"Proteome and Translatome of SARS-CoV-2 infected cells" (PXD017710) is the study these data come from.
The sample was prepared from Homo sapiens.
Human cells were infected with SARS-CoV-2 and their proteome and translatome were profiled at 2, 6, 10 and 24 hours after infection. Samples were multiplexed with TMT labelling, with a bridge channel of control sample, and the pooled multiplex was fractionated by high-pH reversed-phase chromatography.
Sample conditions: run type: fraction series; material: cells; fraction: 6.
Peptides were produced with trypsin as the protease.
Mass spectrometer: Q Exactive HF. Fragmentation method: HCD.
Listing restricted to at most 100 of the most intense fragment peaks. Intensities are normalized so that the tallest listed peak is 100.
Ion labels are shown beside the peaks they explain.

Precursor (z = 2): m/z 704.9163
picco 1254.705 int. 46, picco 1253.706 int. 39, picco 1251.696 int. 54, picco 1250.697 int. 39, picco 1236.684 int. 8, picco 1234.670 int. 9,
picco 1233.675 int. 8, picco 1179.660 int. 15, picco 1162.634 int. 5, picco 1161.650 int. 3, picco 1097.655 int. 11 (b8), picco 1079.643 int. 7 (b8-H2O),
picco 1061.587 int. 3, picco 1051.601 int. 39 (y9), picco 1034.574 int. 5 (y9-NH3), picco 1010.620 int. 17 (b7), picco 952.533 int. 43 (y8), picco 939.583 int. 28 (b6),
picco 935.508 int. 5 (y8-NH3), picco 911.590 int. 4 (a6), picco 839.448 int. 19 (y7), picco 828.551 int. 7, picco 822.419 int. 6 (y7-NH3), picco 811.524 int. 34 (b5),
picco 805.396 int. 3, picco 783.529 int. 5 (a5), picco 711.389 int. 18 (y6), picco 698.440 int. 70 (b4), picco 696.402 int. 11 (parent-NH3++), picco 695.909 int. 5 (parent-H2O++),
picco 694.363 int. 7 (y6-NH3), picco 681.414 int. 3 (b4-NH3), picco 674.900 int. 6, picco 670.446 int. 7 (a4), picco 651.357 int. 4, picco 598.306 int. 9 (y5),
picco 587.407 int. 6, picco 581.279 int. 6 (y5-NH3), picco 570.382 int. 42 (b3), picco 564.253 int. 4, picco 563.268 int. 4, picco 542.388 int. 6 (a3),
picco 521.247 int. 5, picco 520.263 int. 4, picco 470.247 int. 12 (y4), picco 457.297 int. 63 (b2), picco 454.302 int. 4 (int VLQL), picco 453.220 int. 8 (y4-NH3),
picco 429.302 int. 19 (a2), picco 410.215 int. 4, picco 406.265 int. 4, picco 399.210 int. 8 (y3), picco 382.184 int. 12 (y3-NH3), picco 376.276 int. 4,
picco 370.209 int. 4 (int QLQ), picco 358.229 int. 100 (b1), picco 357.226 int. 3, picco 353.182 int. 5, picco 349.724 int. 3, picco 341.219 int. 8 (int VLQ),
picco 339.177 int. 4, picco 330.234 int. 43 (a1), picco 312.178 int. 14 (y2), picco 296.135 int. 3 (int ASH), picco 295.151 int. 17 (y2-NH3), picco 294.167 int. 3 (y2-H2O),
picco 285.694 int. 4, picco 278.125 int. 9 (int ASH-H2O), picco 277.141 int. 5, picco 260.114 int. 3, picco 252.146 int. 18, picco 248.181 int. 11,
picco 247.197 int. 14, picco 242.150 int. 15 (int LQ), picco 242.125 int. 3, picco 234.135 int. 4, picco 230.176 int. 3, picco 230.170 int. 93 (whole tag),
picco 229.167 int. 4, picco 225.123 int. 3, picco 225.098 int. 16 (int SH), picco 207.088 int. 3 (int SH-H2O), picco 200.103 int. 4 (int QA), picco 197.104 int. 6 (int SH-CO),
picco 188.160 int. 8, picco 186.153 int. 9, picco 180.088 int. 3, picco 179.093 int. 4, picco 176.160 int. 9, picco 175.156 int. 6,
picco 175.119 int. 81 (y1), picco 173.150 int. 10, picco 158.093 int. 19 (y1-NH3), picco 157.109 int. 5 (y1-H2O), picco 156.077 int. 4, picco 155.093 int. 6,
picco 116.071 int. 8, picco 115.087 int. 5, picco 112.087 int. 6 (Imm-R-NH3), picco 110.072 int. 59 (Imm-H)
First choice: [TMT6plex]-QVLQLQASHR
Probability correct: 0.99
Modified residues: a TMT 6/10/11-plex tag on the N-terminus
Share of listed intensity explained: 70%
Residues whose order the peaks leave open: none